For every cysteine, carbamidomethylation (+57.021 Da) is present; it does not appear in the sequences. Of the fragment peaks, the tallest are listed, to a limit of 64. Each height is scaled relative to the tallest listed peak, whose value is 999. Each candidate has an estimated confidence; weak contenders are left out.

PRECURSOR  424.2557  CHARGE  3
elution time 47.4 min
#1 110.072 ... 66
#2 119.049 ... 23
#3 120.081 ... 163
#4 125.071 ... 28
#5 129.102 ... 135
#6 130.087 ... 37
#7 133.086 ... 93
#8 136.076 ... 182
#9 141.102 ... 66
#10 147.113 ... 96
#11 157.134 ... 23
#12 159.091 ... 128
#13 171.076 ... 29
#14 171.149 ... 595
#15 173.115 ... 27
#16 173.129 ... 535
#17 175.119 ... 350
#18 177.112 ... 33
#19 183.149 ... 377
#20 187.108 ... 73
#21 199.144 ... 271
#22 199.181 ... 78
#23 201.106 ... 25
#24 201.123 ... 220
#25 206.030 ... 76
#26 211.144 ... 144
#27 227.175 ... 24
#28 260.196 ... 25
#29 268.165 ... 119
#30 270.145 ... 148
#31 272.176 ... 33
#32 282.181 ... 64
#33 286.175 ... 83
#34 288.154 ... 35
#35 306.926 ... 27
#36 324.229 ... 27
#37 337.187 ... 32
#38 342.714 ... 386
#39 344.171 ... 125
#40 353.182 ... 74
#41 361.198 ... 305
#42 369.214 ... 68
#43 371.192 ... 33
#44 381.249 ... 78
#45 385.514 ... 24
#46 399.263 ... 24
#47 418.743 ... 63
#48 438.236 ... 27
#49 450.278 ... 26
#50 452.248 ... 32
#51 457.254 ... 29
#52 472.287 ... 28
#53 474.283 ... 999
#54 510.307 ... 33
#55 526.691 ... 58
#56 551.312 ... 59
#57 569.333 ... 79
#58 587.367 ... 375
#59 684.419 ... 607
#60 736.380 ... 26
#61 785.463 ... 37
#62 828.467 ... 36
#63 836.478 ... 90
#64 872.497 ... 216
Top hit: VVSLSTPIIWR
Conf.: secure
Not ruled out: -
Modified residues: none; Theoretical neutral mass: 1269.7445 Da; Bond coverage: 9 of 10; Source protein: Testis-specific Y-encoded-like protein 1 (TSPYL1, Q9H0U9); Species: Homo sapiens; Neutral mass: 1269.745 Da
Explained peaks:
| m/z | ion |
|---|---|
| 175.119 | y1 |
| 361.198 | y2 |
| 474.283 | y3 |
| 587.367 | y4 |
| 684.419 | y5 |
| 342.714 | y5²⁺ |
| 785.463 | y6 |
| 872.497 | y7 |
| 199.144 | b2 |
| 286.175 | b3 |
| 399.263 | b4 |
| 344.171 | y2-NH3 |
| 457.254 | y3-NH3 |
| 268.165 | b3-H2O |
| 381.249 | b4-H2O |
| 569.333 | b6-H2O |
| 171.149 | a2 |
| 173.129 | int. SL-CO |
| 183.149 | int. PI-CO |
| 187.108 | int. VS |
| 199.181 | int. II-CO |
| 201.123 | int. SL |
| 211.144 | int. PI |
| 227.175 | int. II |
| 270.145 | int. SLS-H2O |
| 288.154 | int. SLS |
| 324.229 | int. PII |
| 510.307 | int. PIIW |
| 159.091 | immonium W |

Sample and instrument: Sample species: Homo sapiens. Recorded for this sample: strain: HEK293T; medium: DMEM with 10% fetal calf serum and 2 mM glutamine; method: Q Exactive, HCD, label-free. The sample was digested using trypsin. Fragmentation mode: HCD.